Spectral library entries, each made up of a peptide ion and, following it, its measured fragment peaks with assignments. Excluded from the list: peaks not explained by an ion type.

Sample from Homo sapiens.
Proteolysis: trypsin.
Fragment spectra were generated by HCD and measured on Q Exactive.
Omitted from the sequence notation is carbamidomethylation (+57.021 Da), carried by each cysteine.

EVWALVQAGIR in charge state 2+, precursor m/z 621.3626
86.097 | 100.0 Imm-L/I
159.094 | 63.7 Imm-W
175.121 | 16.5 y1
201.126 | 35.8 a2
229.123 | 9.0 b2
258.126 | 13.3 int WA
397.191 | 13.2 b3-18
415.206 | 8.6 b3
416.269 | 8.6 y4
468.232 | 10.4 b4-18
486.242 | 9.7 b4
544.326 | 24.7 y5
643.396 | 36.8 y6
756.480 | 41.9 y7
827.519 | 35.8 y8
1013.598 | 26.1 y9
Chance of being right: 0.99